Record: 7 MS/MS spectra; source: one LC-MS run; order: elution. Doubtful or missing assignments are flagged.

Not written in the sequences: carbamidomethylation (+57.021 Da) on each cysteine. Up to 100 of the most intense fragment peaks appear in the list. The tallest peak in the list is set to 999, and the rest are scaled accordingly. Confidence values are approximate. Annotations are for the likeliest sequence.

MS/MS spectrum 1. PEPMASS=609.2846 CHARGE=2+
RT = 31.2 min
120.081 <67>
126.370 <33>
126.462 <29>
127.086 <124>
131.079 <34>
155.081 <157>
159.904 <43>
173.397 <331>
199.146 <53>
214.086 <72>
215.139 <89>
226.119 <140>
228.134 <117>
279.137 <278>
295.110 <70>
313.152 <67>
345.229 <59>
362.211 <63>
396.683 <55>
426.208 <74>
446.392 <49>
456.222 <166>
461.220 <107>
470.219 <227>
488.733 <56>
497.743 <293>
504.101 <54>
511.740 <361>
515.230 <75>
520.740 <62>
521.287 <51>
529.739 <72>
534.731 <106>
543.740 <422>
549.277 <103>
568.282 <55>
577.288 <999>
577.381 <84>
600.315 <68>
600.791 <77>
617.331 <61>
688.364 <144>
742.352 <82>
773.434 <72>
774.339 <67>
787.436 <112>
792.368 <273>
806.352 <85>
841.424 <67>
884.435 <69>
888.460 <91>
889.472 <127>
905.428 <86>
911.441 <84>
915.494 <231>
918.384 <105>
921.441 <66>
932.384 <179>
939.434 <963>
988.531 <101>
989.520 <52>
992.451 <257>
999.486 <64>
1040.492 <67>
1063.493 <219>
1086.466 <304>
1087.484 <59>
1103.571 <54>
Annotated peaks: y2 +M(+15.99)L at 279.14, y3 +F at 426.21, y7 at 806.35, y8 +V at 905.43, y9 +S at 992.45, y10 +A at 1063.49, b2 +GP at 155.08, b3 +A at 226.12, b4 +S at 313.15, b6 +VH at 549.28, b9 +AGD at 792.37, b9++ at 396.68, b10 +F at 939.43, b10++ at 470.22, b11 +M(+15.99) at 1086.47, b11++ at 543.74, y2-CH4SO at 215.14, y3-CH4SO at 362.21, y7-CH4SO at 742.35, y8-CH4SO at 841.42, y10-CH4SO at 999.49, b10-H2O++ at 461.22, b11-H2O++ at 534.73, a2 at 127.09, a6 at 521.29, a10 at 911.44, parent-CH4SO++ at 577.29, internal-FM(+15.99) at 295.11, Imm-F at 120.08
Possible sequences:
#1 GPASVHAGDFM(+15.99)L	high
PTMs: oxidation on M11 | Error: -0.0 ppm | Protein match: DNA-directed RNA polymerase subunit alpha (rpoA, A0A0D8FWV2) | Protein's organism: Ferrimicrobium acidiphilum | Precursor neutral mass: 1216.555 Da | Stretches of unproven order: G1-P2, A7-D9

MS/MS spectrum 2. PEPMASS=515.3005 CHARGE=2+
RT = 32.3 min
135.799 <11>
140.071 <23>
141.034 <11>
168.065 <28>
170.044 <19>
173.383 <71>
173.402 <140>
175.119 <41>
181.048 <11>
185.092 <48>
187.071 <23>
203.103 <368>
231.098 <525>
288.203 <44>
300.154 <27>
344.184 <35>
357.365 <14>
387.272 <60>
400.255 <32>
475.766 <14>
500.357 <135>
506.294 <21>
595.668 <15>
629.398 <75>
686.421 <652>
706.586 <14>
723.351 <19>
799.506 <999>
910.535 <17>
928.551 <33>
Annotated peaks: y1 +R at 175.12, y2 +I at 288.20, y3 +V at 387.27, y4 +L at 500.36, y5 +E at 629.40, y6 +G at 686.42, y7 +L at 799.51, y7++ at 400.26, y8 +Q(+0.98) at 928.55, b2 +TQ(+0.98) at 231.10, b3 +L at 344.18, y8-H2O at 910.54, a2 at 203.10, parent-H2O++ at 506.29, internal-GE at 187.07, internal-Q(+0.98)LG at 300.15
Possible sequences:
#1 TQ(+0.98)LGELVIR	high
PTMs: deamidation on Q2 | Error: -0.2 ppm | Protein match: Prolyl tripeptidyl peptidase (ptpA2, A0A0D8FVB9) | Protein's organism: Ferrimicrobium acidiphilum | Precursor neutral mass: 1028.586 Da | Stretches of unproven order: none

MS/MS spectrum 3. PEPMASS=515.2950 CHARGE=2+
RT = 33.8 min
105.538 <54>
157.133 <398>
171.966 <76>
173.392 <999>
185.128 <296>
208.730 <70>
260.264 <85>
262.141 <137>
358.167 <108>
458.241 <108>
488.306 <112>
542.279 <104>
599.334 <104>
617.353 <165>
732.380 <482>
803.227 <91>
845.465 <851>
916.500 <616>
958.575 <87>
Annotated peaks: y2 +DK at 262.14, y4 +LI at 488.31, y5 +E at 617.35, y6 +N(+0.98) at 732.38, y7 +I at 845.47, y8 +A at 916.50, b2 +IA at 185.13, b5 +IN(+0.98)E at 542.28, a2 at 157.13
Possible sequences:
#1 IAIN(+0.98)ELIDK	high
PTMs: deamidation on N4 | Error: +0.1 ppm | Protein match: Methionine synthase (metH, A0A0D8FYZ1) | Protein's organism: Ferrimicrobium acidiphilum | Precursor neutral mass: 1028.575 Da | Stretches of unproven order: D8-K9

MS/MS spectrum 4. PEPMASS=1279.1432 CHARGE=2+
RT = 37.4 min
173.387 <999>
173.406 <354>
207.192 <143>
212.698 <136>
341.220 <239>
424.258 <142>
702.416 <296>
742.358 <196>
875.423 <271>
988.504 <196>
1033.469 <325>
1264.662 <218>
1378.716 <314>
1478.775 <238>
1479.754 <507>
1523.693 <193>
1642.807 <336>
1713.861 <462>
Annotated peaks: y7 at 702.42, y12 at 1264.66, y13 +N at 1378.72, y14 +T at 1479.75, y15 +Y at 1642.81, y16 +A at 1713.86, b3 +NLL at 341.22, b4-H2O at 424.26
Possible sequences:
#1 NLLTSESVAYTNGQ(+0.98)NYVNATGLVK	low
#2 NLLTSESVAYTNGQN(+0.98)YVNATGLVK	very low
#3 NLLTSESVAYTN(+0.98)GQNYVNATGLVK	very low
Protein match: Type II secretion system protein G (epsG, A0A0D8FU61) | Protein's organism: Ferrimicrobium acidiphilum | Precursor neutral mass: 2556.272 Da

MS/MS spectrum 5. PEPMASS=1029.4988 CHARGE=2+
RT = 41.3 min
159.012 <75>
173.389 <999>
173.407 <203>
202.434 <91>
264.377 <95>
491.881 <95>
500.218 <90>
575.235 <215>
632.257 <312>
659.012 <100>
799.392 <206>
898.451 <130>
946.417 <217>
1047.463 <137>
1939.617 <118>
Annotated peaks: y5 at 575.24, y6 +G at 632.26, y10 at 946.42, y11 +T at 1047.46, b8 at 799.39, b9 +V at 898.45
Possible sequences:
#1 LALEDADAVITSGGLGPTQDD	fairly high
PTMs: none | Error: +1.5 ppm | Protein match: CinA-like protein (cinA, A0A0D8FVT7) | Protein's organism: Ferrimicrobium acidiphilum | Precursor neutral mass: 2056.983 Da | Stretches of unproven order: L1-A8, S12-L15, P17-D21

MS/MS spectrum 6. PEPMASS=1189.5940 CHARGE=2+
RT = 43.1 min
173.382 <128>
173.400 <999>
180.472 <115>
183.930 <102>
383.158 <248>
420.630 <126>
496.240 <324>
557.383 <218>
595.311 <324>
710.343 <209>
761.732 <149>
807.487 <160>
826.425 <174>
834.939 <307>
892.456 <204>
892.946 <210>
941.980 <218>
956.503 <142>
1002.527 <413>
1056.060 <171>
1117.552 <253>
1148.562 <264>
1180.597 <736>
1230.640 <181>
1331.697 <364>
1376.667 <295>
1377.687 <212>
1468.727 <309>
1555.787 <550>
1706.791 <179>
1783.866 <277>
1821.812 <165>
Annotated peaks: y5 at 557.38, y9 at 1002.53, y10 +D at 1117.55, y11 +L at 1230.64, y12 +T at 1331.70, y13 +H at 1468.73, y14 +S at 1555.79, y15++ +I at 834.94, y16 +D at 1783.87, y16++ at 892.46, y17++ +V at 941.98, b4 at 383.16, b5 +L at 496.24, b6 +V at 595.31, b7 +D at 710.34, b11 at 1148.56, b13 +LD at 1376.67, b16 +SQD at 1706.79, b17 +D at 1821.81, y15-NH3++ at 826.43, parent-H2O++ at 1180.60
Possible sequences:
#1 VN(-17.03)GELVDISHTLDSQDDVALVR	medium
Precursor neutral mass: 2377.173 Da

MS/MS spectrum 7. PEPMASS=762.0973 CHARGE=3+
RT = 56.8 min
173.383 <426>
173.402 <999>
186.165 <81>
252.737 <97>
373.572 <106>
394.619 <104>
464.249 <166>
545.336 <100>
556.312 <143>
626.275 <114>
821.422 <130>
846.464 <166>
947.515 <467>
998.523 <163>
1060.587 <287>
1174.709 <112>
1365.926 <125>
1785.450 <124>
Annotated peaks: y5 at 545.34, y8 +TEA at 846.46, y9 +T at 947.52, y10 +L at 1060.59, b11 at 998.52
Possible sequences:
#1 SALQNAASIAALLLTTEALVADK	low
Precursor neutral mass: 2283.270 Da

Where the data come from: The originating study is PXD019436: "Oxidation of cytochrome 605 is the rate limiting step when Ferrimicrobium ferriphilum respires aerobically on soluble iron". The sample material stems from Ferrimicrobium acidiphilum DSM 19497. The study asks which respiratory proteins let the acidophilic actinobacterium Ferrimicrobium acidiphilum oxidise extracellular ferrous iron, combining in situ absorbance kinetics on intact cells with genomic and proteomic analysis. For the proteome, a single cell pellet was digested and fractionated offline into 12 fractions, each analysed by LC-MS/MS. The protease used was trypsin. Tandem mass spectra were obtained on Orbitrap Fusion by means of HCD fragmentation.